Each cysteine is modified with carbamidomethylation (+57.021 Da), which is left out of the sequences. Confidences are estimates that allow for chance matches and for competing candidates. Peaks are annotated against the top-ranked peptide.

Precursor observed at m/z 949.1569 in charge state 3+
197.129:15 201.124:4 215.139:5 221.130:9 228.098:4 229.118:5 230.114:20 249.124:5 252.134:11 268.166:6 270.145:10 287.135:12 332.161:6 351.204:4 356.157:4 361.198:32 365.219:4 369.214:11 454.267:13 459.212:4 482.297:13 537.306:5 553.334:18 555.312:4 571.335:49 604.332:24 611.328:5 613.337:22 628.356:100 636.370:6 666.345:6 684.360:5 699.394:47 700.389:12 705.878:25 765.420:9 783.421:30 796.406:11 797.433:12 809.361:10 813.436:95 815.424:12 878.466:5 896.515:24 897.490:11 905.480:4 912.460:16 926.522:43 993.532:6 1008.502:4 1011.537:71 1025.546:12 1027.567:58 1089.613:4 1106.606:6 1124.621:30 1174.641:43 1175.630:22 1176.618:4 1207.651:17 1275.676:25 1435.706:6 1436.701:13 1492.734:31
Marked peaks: y2 (361.198) | y4 (571.335) | y5 (628.356) | y6 (699.394) | y7 (813.436) | y8 (926.522) | y9 (1027.567) | y10 (1174.641) | y11 (1275.676) | y12 (1435.706) | y13 (1492.734) | b2 (197.129) | b3 (268.166) | b4 (369.214) | b5 (482.297) | b6 (553.334) | b8 (783.421) | b9 (896.515) | b10 (1011.537) | b11 (1124.621) | y5-NH3 (611.328) | y7-NH3 (796.406) | b4-H2O (351.204) | b7-H2O (636.370) | b8-H2O (765.420) | b10-H2O (993.532) | b11-H2O (1106.606) | b12-H2O (1207.651) | internal LD-CO (201.124) | internal TL (215.139) | internal TF-CO (221.130) | internal LD (229.118) | internal TQ (230.114) | internal TF (249.124) | internal PAT-H2O (252.134) | internal PAT (270.145) | internal TQG (287.135) | internal PATLA (454.267) | internal TELD (459.212) | internal PATLAT (555.312)
Possible peptides:
  VPATLATELDITQGCTFTLNAGPIWR: almost certain
Molecular formula: C127H201N33O39S
Monoisotopic mass: 2844.4480 Da
Share of listed intensity explained: 79%
Bonds covered: 20 of 25
Protein match: Lipoprotein (MXAN_7199, Q1CWB1)
Organism: Myxococcus xanthus
Order not shown by the fragments: V1-P2, T7-E8, T12-Q13, P23-I24, W25-R26

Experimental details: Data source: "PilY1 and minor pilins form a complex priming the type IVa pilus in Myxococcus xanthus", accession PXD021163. The specimen is from Myxococcus xanthus DK 1622. Sample conditions: strain: DK1622 derivative. Protease: trypsin. Recorded on Q Exactive.